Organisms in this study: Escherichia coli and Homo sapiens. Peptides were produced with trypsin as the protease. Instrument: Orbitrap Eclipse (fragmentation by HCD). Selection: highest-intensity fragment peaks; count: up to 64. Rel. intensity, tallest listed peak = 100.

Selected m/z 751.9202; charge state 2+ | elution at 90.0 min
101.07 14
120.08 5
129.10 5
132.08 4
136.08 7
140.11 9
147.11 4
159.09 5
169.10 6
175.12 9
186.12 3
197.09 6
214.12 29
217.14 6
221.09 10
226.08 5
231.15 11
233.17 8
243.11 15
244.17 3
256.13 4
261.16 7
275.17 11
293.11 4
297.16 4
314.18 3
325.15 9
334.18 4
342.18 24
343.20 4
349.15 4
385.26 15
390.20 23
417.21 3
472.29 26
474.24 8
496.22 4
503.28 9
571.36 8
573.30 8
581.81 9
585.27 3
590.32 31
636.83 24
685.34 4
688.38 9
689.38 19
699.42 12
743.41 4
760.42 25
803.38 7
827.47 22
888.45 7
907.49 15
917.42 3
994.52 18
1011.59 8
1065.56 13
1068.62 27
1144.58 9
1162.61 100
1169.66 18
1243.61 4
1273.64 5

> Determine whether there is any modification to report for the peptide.
Yes. Reportable: propionylation on K6.

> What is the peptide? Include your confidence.
YGLTGK(prop)QQVSPIR - 90%

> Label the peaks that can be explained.
175.12 → y1
385.26 → y3
472.29 → y4
571.36 → y5
699.42 → y6
827.47 → y7
1011.59 → y8
1068.62 → y9
1169.66 → y10
221.09 → b2
334.18 → b3
417.21 → b4-H2O
474.24 → b5-H2O
743.41 → parent-NH3^2+
343.20 → int(TGK(prop))
101.07 → Q immonium
136.08 → Y immonium

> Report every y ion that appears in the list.
y1, y3, y4, y5, y6, y7, y8, y9 and y10.

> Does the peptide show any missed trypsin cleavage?
It has none.